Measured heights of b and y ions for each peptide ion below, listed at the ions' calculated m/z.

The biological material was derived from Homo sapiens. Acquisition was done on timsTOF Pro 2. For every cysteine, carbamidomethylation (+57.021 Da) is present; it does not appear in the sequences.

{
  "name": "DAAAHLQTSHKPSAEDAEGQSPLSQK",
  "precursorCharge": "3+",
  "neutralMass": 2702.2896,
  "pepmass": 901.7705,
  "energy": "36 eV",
  "m_z": [258.108,579.289,580.794,973.495,1032.486,1160.581,1288.602],
  "intensity": [0.81,0.82,1.00,0.80,0.94,0.99,0.26],
  "ion": ["b3","b6","b11^2","y9","b10","b11","y12"]
}

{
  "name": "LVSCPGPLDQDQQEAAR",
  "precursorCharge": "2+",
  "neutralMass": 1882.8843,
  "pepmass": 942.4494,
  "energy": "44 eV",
  "m_z": [213.160,460.222,574.294,614.297,702.353,817.380,824.433,939.460,945.438,1060.465,1173.549,1327.624,1424.676],
  "intensity": [1.00,0.61,0.91,0.63,0.38,0.77,0.61,0.61,0.75,0.70,0.91,0.74,0.64],
  "ion": ["b2","b4","y5","b6","y6","y7","b8","b9","y8","y9","y10","y12","y13"]
}

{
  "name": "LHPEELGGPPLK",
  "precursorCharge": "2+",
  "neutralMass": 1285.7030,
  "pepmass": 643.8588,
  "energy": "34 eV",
  "m_z": [357.250,454.302,511.324,568.345,810.472,833.415,1036.567],
  "intensity": [0.98,0.57,0.57,0.49,0.56,0.91,1.00],
  "ion": ["y3","y4","y5","y6","y8","b8","y10"]
}